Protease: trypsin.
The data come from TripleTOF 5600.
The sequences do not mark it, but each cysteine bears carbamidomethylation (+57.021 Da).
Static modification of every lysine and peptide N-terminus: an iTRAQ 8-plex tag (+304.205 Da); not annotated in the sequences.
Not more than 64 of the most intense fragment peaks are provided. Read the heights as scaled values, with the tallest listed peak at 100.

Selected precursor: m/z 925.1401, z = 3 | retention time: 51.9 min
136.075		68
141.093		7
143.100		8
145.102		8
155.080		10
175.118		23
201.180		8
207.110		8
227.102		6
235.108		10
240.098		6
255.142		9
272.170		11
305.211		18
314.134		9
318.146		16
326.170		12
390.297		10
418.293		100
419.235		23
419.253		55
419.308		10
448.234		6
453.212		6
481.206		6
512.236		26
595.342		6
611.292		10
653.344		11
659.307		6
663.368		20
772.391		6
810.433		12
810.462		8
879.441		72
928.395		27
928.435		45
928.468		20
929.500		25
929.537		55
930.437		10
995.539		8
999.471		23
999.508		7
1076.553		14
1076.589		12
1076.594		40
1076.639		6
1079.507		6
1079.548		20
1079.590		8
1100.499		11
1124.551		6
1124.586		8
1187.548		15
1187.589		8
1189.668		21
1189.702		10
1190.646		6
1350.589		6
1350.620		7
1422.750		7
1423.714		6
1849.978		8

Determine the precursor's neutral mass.
It comes to 2772.398 Da, via (m/z − 1.00728) × 3.

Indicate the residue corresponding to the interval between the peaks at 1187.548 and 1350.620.
The two peaks differ by 163.072; this matches tyrosine (Y), residue mass 163.063.

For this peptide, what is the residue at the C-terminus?
Arginine, written R.

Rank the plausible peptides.
#1 IPVEADFLYAYSTAPGYYSWR | fairly confident

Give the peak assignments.
mz,ion
175.118,y1
448.234,y3
611.292,y4
928.435,y7
999.471,y8
1100.499,y9
1187.548,y10
1350.620,y11
418.293,b1
929.537,b6
1076.594,b7
1189.668,b8
390.297,a1
235.108,int(YA)
318.146,int(PGY)
326.170,int(PVE)
481.206,int(PGYY)
512.236,int(PVEAD)
659.307,int(PVEADF)
136.075,imm Y
305.211,tag ion

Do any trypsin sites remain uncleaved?
No missed cleavages.

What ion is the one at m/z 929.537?
The peak at m/z 929.537 belongs to b6, i.e. the first 6 residues (IPVEAD), charge 1+.

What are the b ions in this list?
b1, b6, b7 and b8.

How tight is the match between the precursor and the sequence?
By calculation the m/z is 925.1320, which means an error of +8.7 ppm.